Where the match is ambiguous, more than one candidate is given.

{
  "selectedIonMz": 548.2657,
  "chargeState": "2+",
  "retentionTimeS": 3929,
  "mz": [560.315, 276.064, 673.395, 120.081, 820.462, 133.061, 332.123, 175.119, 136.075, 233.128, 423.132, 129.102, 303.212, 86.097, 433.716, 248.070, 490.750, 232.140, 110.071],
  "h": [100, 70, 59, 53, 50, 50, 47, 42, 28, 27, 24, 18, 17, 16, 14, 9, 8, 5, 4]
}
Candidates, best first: {"DC(cam)FLGAEKR": "99%"}
Precursor mass error: -0.9 ppm | Explained intensity: 70% | Bond coverage: 6 of 8 | Precursor neutral mass: 1094.517 Da
Peak annotations: imm(L/I) = 86.097, imm(F) = 120.081, y1 = 175.119, a2 = 248.070, b2 = 276.064, y2 = 303.212, b3 = 423.132, y8++ = 490.750, y5 = 560.315, y6 = 673.395, y7 = 820.462

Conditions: The biological source of the sample is Pseudomonas putida KT2440. Protein digestion was performed with trypsin. MS/MS acquired on LTQ Orbitrap XL.